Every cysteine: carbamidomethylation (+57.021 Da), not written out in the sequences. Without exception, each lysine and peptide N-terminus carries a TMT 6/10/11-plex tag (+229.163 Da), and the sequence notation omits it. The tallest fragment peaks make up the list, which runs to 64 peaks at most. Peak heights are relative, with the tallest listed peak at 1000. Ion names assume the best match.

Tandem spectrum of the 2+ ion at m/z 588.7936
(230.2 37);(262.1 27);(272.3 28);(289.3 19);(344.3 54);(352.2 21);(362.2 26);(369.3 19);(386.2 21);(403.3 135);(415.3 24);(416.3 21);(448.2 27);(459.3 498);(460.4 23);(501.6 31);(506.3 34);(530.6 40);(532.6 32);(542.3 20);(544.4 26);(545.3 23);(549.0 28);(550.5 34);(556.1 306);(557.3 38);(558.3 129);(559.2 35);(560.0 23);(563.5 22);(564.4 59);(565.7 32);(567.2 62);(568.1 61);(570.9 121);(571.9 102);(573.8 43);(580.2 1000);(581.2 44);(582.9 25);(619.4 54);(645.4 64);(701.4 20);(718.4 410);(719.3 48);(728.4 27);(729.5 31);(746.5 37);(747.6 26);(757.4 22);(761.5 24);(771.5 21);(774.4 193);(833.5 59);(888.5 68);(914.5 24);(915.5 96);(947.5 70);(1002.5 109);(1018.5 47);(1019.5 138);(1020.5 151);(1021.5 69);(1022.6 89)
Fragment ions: y2 +NR = 289.3; y3 +N = 403.3; y5 +SE = 619.4; y6 +V = 718.4; y7 +D = 833.5; b1 +N = 344.3; b2 +D = 459.3; b3 +V = 558.3; b4 +S = 645.4; b5 +E = 774.4; b6 +N = 888.5; b7 +N = 1002.5; y2-NH3 = 272.3; y3-NH3 = 386.2; y6-NH3 = 701.4; b5-NH3 = 757.4; a5 = 746.5; precursor-H2O^2+ = 580.2; b2 isotope = 460.4; b3 isotope = 559.2; y6 isotope = 719.3
Top hit: NDVSENNR
Reliability: 0.99
Chemical formula: C43[13C]4H78N15[15N]O19
Theoretical neutral mass: 1175.5734 Da
Share of listed intensity explained: 58%
Bond coverage: 7 of 7
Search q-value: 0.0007
From protein: M-phase phosphoprotein 8 (MPHOSPH8, Q99549)
Observed mass: 1175.573 Da
Stretches of unproven order: none

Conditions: Sample origin: Homo sapiens. The proteins were cleaved with trypsin. Run on Orbitrap Fusion Lumos, fragmented with CID. The fragment scans are low resolution (about ±0.5 m/z).